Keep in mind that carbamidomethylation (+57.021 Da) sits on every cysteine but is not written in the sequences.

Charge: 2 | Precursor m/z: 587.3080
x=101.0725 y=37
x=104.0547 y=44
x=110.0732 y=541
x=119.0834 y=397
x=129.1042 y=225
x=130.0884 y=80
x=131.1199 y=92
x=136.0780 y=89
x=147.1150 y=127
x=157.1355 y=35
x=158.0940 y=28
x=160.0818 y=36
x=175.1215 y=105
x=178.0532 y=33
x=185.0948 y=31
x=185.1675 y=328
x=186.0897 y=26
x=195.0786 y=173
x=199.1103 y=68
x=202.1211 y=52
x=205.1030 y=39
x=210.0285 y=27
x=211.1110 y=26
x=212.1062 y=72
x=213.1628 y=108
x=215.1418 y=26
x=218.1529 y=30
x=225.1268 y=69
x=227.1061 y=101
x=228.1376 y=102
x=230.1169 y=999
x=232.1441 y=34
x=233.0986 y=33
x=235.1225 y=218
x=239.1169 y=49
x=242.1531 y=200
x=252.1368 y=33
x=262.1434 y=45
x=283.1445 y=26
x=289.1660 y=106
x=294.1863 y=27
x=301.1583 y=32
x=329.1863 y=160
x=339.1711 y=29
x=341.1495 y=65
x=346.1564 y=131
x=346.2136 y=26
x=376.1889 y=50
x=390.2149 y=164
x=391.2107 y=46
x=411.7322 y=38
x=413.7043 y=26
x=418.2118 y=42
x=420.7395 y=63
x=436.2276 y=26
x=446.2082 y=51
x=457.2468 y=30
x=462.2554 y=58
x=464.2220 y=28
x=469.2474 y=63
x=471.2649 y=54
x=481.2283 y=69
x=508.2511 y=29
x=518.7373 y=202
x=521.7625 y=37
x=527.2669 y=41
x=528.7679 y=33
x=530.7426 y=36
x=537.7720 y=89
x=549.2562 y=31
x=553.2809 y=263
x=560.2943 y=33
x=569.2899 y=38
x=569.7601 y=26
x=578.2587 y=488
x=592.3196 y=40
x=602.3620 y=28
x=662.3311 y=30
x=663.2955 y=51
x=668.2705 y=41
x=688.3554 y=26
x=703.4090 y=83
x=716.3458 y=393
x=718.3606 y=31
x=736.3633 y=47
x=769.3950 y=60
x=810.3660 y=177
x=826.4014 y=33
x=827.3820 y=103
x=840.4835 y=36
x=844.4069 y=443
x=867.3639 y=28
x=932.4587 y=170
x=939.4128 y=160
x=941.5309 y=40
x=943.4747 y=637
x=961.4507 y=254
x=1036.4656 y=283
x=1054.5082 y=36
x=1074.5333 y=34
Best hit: MTTHTLINDK - probable
Modifications: none; Precursor error: +13.2 ppm; Bond coverage: 7 of 9; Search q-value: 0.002; Precursor neutral mass: 1172.601 Da; Stretches of unproven order: M1-T2
Fragment assignments:
- y1, 147.1150
- y2, 262.1434
- y3, 376.1889
- y5, 602.3620
- y6, 703.4090
- y7 2+, 420.7395
- y8 2+, 471.2649
- b2, 233.0986
- y1-H2O, 129.1042
- y1-NH3, 130.0884
- y7-H2O 2+, 411.7322
- y8-H2O 2+, 462.2554
- a2, 205.1030
- immonium M, 104.0547
- immonium H, 110.0732
Probably mixed in: TQVQYYGTGR, 2+, precursor 586.80. Ions: y1 175.1215, b2 230.1169, y2 232.1441, b3 329.1863, y4 390.2149, b4 457.2468, y5 553.2809, y6 716.3458, y7 844.4069, y8 943.4747

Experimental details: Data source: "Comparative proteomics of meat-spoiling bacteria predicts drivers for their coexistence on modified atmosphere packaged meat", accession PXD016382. Sample details: material: bacterial cells; medium: meat simulation medium; time: exponential growth phase. Proteolysis was carried out with trypsin. Spectra from Q Exactive HF-X, fragmentation method HCD.